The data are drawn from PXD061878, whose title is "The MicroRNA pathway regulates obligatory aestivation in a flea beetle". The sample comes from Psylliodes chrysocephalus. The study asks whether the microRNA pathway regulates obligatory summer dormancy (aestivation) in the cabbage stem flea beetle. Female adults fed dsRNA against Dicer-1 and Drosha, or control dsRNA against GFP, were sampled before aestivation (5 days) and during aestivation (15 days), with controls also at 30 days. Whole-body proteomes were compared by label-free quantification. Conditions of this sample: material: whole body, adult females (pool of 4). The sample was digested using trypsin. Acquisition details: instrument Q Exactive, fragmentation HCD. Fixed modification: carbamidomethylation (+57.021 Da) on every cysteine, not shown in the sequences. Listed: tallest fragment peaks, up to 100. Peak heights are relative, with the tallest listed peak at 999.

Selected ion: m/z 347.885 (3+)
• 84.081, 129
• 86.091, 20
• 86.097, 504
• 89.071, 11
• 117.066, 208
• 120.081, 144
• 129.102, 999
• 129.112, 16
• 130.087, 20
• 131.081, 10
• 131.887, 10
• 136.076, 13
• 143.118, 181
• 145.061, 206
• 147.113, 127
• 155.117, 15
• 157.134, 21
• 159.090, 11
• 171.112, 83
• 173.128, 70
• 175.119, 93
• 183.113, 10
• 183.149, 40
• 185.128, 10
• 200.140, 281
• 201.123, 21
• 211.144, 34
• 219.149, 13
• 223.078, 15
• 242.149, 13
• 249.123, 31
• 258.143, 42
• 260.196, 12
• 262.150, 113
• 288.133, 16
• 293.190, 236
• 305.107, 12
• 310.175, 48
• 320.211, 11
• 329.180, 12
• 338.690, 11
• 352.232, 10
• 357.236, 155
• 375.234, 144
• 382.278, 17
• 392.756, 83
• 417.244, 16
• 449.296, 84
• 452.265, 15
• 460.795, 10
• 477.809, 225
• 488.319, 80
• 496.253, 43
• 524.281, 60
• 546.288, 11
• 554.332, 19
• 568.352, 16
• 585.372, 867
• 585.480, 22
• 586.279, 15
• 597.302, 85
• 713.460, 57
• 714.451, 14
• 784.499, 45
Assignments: 175.12 is y1 +R, 262.15 is y2 +S, 375.23 is y3 +L, 488.32 is y4 +L, 585.37 is y5 +P, 293.19 is y5^2, 713.46 is y6 +K, 357.24 is y6^2, 784.50 is y7 +A, 392.76 is y7^2, 449.30 is y8^2 +L, 477.81 is y9^2 +G, 145.06 is b2 +SG, 258.14 is b3 +L, 329.18 is b4 +A, 554.33 is b6 +KP, 117.07 is a2, 143.12 is GL-28 internal, 157.13 is LA-28 internal, 171.11 is GL internal, 173.13 is LS-28 internal, 183.11 is LS-18 internal, 183.15 is PL-28 internal, 185.13 is LA internal, 200.14 is AK internal, 201.12 is LS internal, 211.14 is PL internal, 242.15 is GLA internal, 84.08 is immonium K-17, 86.10 is immonium L/I, 129.11 is immonium R
Best candidate: SGLAKPLLSR (confident, 99%)
Modified residues: none
Calculated monoisotopic mass: 1040.6342 Da
Matched intensity: 68%
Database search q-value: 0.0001
Protein: Uncharacterized protein (PSYICH_LOCUS665, A0A9P0CKB1)
Protein positions: 409-418
Species: Psylliodes chrysocephalus
Residues the ladder does not order: none